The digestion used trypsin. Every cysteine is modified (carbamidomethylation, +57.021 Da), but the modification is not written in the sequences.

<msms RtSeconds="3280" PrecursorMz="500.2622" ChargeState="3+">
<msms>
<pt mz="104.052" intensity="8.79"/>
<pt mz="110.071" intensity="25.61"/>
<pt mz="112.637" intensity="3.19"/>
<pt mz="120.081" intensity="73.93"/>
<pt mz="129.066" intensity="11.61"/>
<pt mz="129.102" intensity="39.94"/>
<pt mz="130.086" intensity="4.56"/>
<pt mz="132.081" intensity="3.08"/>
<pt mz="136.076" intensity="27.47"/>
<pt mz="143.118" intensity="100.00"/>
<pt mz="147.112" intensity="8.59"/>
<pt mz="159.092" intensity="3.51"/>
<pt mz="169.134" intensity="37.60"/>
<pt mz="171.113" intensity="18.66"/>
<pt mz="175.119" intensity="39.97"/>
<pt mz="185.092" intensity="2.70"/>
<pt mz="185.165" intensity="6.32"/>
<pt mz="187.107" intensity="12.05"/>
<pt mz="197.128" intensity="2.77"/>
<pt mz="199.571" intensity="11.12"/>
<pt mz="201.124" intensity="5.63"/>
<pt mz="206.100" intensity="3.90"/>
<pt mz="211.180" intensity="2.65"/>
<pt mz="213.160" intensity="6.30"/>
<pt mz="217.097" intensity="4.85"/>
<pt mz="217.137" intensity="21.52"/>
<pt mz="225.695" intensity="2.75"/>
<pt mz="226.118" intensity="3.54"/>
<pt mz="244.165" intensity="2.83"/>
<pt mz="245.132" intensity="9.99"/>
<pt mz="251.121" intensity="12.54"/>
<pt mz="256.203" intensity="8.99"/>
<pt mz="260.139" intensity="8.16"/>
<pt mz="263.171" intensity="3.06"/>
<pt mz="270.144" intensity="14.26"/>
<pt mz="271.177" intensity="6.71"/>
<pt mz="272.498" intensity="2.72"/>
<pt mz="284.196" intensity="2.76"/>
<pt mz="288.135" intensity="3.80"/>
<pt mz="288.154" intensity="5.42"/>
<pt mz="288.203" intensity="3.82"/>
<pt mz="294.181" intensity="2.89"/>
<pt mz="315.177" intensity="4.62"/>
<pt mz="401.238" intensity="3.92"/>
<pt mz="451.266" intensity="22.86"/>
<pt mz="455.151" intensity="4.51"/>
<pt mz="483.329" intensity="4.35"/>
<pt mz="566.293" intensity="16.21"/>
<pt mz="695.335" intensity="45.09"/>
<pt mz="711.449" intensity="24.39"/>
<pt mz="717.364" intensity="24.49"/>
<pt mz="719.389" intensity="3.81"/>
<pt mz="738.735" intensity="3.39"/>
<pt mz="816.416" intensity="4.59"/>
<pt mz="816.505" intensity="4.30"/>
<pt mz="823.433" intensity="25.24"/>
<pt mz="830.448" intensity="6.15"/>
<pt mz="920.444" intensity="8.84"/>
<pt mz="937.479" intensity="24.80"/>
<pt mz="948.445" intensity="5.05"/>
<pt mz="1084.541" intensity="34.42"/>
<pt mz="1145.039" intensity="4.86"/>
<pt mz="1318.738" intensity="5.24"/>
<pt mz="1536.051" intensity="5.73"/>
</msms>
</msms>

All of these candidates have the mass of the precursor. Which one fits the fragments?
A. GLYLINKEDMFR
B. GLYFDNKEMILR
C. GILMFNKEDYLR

Choose C, GILMFNKEDYLR.

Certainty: 99%
Matched peaks:
mz,ion
143.118,a2
120.081,immonium F
695.335,y5
175.119,y1
1084.541,y8
136.076,immonium Y
823.433,y6
937.479,y7
451.266,y3
217.137,internal LM-CO
171.113,b2
566.293,y4
245.132,internal LM
256.203,a3
920.444,y7-NH3
104.052,immonium M
271.177,y2-NH3
288.203,y2
284.196,b3